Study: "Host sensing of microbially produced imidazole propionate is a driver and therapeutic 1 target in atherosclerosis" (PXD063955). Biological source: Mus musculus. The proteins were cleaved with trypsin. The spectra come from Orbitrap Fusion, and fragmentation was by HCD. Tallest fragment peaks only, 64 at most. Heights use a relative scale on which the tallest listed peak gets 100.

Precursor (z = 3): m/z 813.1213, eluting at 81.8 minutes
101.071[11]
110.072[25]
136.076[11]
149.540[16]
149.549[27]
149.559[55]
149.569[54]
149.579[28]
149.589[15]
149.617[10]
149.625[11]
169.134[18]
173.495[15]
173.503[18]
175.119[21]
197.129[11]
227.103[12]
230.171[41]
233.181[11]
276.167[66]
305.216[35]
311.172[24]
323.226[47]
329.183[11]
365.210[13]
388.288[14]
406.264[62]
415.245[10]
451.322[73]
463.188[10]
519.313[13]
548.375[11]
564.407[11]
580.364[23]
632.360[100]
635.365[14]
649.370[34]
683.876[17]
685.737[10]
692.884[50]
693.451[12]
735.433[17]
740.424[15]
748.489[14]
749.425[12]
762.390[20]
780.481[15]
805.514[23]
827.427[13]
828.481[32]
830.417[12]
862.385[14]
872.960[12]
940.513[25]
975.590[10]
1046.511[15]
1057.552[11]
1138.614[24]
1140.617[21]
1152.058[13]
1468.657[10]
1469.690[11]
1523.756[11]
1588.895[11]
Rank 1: (+304.21)-K(+304.21)SENTESIC(+57.02)SLEK(+304.21) (confident, 99%)
Modifications: a TMTpro tag on the N-terminus, a TMTpro tag on K1, carbamidomethylation on C9 and a TMTpro tag on K13 | Chemical formula: C85[13C]21H180N20[15N]6O35S | Calculated mass: 2436.3352 Da | Error: +2.8 ppm | Explained intensity: 23% | From protein: UPF3 regulator of nonsense transcripts homolog B (yeast) (Upf3b, Q3ULL6) | Organism: Mus musculus | Residues whose order the peaks leave open: K1-E6
Annotation: 451.322 y1 | 580.364 y2 | 693.451 y3 | 780.481 y4 | 940.513 y5 | 649.370 b6++ | 692.884 b7++ | 749.425 b8++ | 872.960 b10++ | 683.876 b7-H2O++ | 740.424 b8-H2O++ | 305.216 whole tag